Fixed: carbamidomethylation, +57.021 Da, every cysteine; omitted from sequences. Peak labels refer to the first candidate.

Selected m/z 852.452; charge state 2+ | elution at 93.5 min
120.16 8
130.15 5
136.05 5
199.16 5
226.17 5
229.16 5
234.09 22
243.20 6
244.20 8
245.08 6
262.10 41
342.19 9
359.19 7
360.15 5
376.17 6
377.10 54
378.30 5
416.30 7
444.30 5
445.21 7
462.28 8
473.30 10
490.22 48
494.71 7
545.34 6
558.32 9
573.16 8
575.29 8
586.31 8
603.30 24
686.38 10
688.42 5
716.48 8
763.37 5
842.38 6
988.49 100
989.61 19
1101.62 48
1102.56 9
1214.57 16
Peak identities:
416.30,y4
545.34,y5 +E
763.37,y6 +W[Dioxidation]
988.49,y8 +PQ
494.71,y8(2+)
1101.62,y9 +L
1214.57,y10 +I
262.10,b2 +NF
377.10,b3 +D
490.22,b4 +L
603.30,b5 +I
716.48,b6 +L
130.15,y1-NH3
229.16,y2-NH3
244.20,b2-H2O
359.19,b3-H2O
473.30,b4-NH3
586.31,b5-NH3
234.09,a2
462.28,a4
575.29,a5
688.42,a6
120.16,imm(F)
989.61,y8 isotope
1102.56,y9 isotope
Peptide matches:
1. NFDLILPQW[Dioxidation]ELGVK, fairly high
Mods: dioxidation on W9 | Calculated monoisotopic mass: 1702.8930 Da | Backbone bonds with an ion: 8 of 13 | Neutral mass: 1702.889 Da | Order taken from the database: N1-F2, P7-Q8, L11-K14

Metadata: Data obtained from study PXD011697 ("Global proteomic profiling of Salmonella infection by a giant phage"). The protein sample was treated with trypsin for digestion. MS/MS acquired on Orbitrap Fusion Lumos. The fragment scans are low resolution (about ±0.5 m/z).